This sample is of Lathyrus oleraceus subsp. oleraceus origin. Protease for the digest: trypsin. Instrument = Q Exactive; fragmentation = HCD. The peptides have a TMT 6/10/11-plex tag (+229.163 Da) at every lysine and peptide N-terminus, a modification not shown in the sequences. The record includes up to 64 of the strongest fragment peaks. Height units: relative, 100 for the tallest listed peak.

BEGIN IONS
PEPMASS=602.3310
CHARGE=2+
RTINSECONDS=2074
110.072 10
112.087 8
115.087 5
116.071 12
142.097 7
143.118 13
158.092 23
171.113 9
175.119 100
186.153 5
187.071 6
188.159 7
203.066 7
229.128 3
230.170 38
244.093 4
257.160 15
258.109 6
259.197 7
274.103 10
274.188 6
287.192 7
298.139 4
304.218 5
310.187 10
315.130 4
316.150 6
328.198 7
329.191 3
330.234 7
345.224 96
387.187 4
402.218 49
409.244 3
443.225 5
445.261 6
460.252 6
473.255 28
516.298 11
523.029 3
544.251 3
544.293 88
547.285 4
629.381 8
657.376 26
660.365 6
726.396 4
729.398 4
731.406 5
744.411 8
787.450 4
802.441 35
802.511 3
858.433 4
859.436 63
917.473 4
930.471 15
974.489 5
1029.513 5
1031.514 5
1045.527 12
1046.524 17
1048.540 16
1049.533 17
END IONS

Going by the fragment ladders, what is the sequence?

For the precursor at m/z 602.3310 in charge state 2+, the neutral mass is 1202.647 Da.

y series, reading in from the C-terminus, initial value water plus a proton (19.018):
y1 175.119: +156.101 = R
y2 274.188: +99.069 = V
y3 345.224: +71.036 = A
y4 460.252: +115.028 = D
y5 547.285: +87.033 = S
y6 660.365: +113.080 = L/I
y7 731.406: +71.041 = A
y8 802.441: +71.035 = A
y9 917.473: +115.032 = D
Last y ion to MH+: 286.18 = G with the terminal +229.16

Take a proton (1.007) as the start and read the b series from the N-terminus:
b1 287.192: +286.185 = G with the terminal +229.16
b2 402.218: +115.026 = D
b3 473.255: +71.037 = A
b4 544.293: +71.038 = A
b5 657.376: +113.083 = L/I
b6 744.411: +87.035 = S
b7 859.436: +115.025 = D
b8 930.471: +71.035 = A
From the end of the b ladder to the whole peptide (MH+, less water): 255.17 = tentatively R + V, order unknown

Spectrum assigned to GDAALSDAVR (calc. 1202.646 Da). Caveat: nothing in these steps tells L from I.

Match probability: 99%
Fragment assignments:
  112.087 Imm-R-NH3
  143.118 internal AV-CO
  158.092 y1-NH3
  171.113 internal AV
  175.119 y1
  187.071 internal DA
  203.066 internal SD
  230.170 tag ion
  257.160 y2-NH3
  258.109 internal DAA
  259.197 a1
  274.103 internal SDA
  274.188 y2
  287.192 b1
  298.139 internal LSD-H2O
  316.150 internal LSD
  328.198 y3-NH3
  345.224 y3
  387.187 internal ALSD
  402.218 b2
  443.225 y4-NH3
  445.261 a3
  460.252 y4
  473.255 b3
  516.298 a4
  544.293 b4
  547.285 y5
  629.381 a5
  657.376 b5
  660.365 y6
  726.396 b6-H2O
  731.406 y7
  744.411 b6
  802.441 y8
  859.436 b7
  917.473 y9
  930.471 b8